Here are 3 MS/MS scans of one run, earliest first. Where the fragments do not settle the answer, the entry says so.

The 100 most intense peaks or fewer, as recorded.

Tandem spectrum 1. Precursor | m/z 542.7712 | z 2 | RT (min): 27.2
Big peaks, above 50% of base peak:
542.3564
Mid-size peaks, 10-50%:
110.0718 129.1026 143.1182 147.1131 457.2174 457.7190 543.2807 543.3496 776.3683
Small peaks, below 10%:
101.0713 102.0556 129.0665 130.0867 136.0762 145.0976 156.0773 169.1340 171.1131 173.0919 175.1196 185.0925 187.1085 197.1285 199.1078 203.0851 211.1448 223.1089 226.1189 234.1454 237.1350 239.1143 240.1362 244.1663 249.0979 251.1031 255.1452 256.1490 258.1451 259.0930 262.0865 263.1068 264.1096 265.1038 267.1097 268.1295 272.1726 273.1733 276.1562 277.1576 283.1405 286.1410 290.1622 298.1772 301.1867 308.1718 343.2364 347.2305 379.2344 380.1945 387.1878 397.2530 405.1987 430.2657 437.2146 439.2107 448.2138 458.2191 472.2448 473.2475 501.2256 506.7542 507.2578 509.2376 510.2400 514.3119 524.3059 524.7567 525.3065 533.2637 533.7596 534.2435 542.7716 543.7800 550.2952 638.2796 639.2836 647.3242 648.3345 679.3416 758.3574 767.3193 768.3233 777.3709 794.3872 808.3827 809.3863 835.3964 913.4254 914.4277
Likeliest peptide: AVHELEEEK as its M+1 isotope
Confidence in the match: 99%
Monoisotopic mass: 1082.5244 Da
Bonds covered: 8 of 8
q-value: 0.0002
Protein: Golgin B1 (GOLGB1, A0A8V0XQ47)
Protein's organism: Gallus gallus
Assignments: [(147.1131, "y_1"), (276.1562, "y_2"), (405.1987, "y_3"), (534.2435, "y_4"), (647.3242, "y_5"), (776.3683, "y_6"), (913.4254, "y_7"), (457.2174, "y_7^2"), (506.7542, "y_8^2"), (171.1131, "b_2"), (308.1718, "b_3"), (437.2146, "b_4"), (550.2952, "b_5"), (679.3416, "b_6"), (808.3827, "b_7"), (129.1026, "y_1-H2O"), (130.0867, "y_1-NH3"), (258.1451, "y_2-H2O"), (387.1878, "y_3-H2O"), (758.3574, "y_6-H2O"), (448.2138, "y_7-H2O^2"), (290.1622, "b_3-H2O"), (143.1182, "a_2"), (533.2637, "p-H2O^2"), (533.7596, "p-NH3^2"), (237.1350, "VH internal"), (239.1143, "HE-CO internal"), (249.0979, "HE-H2O internal"), (259.0930, "EE internal"), (267.1097, "HE internal"), (380.1945, "HEL internal"), (509.2376, "HELE internal"), (102.0556, "imm(E)"), (110.0718, "imm(H)"), (277.1576, "y_2 iso1"), (457.7190, "y_7^2 iso1"), (458.2191, "y_7^2 iso2"), (507.2578, "y_8^2 iso1"), (510.2400, "HELE internal iso1"), (777.3709, "y_6 iso1"), (809.3863, "b_7 iso1"), (914.4277, "y_7 iso1")]

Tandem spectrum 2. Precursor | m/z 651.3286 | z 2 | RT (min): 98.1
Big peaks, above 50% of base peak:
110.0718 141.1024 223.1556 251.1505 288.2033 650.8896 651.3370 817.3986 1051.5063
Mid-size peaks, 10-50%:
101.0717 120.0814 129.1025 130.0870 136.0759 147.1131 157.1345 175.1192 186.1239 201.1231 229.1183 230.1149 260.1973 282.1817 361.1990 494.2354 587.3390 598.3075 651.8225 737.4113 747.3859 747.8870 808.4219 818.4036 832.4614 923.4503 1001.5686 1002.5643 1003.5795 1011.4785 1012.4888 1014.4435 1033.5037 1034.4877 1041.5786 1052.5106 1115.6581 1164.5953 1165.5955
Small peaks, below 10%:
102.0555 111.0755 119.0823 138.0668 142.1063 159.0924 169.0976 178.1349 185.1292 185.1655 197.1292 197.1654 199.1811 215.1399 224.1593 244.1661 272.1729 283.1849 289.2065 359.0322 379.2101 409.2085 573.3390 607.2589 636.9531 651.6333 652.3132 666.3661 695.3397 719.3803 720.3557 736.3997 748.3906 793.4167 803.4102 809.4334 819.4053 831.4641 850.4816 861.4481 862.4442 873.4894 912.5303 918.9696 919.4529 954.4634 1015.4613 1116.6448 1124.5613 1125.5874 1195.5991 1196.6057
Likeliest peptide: no confident match

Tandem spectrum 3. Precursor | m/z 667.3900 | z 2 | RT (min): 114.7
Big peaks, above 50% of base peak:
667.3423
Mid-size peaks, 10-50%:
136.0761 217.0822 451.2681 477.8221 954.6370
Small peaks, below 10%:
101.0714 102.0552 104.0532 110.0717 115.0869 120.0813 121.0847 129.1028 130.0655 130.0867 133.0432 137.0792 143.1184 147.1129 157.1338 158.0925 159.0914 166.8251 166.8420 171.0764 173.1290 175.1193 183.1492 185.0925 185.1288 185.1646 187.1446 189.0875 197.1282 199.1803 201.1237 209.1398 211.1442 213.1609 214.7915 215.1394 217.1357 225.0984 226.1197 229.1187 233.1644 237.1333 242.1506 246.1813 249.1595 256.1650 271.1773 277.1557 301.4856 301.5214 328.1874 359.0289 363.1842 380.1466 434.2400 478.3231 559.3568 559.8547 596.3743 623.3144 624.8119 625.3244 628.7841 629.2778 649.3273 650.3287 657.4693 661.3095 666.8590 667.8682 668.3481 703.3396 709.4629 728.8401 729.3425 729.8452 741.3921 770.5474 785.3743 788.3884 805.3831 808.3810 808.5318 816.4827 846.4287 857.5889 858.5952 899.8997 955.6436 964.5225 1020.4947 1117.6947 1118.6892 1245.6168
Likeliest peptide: SEYPSIK(cam)LIVK
Confidence in the match: 70%
Competing matches: something else, 30%
Assignments: [(147.1129, "y_1"), (246.1813, "y_2"), (657.4693, "y_5"), (770.5474, "y_6"), (857.5889, "y_7"), (954.6370, "y_8"), (477.8221, "y_8^2"), (1117.6947, "y_9"), (559.3568, "y_9^2"), (217.0822, "b_2"), (380.1466, "b_3"), (129.1028, "y_1-H2O"), (130.0867, "y_1-NH3"), (189.0875, "a_2"), (596.3743, "PSIK(cam)L internal"), (709.4629, "PSIK(cam)LI internal"), (102.0552, "imm(E)"), (136.0761, "imm(Y)"), (137.0792, "imm(Y) iso1"), (478.3231, "y_8^2 iso1"), (559.8547, "y_9^2 iso1"), (858.5952, "y_7 iso1"), (955.6436, "y_8 iso1"), (1118.6892, "y_9 iso1")]

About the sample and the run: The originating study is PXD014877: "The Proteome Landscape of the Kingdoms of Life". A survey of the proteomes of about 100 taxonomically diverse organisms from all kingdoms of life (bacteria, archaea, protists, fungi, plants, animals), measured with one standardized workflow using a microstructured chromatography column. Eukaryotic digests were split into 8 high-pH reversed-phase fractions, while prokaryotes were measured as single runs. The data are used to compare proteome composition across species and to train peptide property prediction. Sample conditions: organism: Gallus gallus; fraction: high-pH fraction 7. Protease: trypsin. The instrument was Q Exactive, and the fragmentation method was HCD.